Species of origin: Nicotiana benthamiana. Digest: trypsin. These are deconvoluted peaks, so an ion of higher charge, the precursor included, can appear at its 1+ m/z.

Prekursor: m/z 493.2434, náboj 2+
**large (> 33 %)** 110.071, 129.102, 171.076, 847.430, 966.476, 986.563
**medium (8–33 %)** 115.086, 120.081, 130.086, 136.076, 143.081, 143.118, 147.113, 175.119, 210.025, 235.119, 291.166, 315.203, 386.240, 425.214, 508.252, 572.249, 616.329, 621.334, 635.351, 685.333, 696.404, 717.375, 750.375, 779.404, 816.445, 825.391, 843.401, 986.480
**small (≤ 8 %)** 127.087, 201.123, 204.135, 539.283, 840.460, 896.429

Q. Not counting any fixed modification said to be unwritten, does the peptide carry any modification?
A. Yes. Reportable: oxidation on M6.

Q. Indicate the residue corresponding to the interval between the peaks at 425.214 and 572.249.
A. Delta = 147.035; match: methionine (M) with oxidation (residue mass 147.035).

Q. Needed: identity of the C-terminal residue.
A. Arginine (R).

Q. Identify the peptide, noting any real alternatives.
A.
- AAGTLM(ox)YSR - 99%

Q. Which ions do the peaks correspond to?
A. {"y1": 175.119, "y3": 425.214, "y4": 572.249, "y5": 685.333, "y7": 843.401, "b2": 143.081, "y4-CH4SO": 508.252, "y5-CH4SO": 621.334, "y7-CH4SO": 779.404, "y7-H2O": 825.391, "y8-H2O": 896.429, "a2": 115.086, "imm. Y": 136.076}

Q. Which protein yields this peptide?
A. Probable helicase DDB_G0274399 (LOC104214519, A0A1U7V2P0, Nicotiana sylvestris), residues 1042 to 1050 (shared; other genes: 2).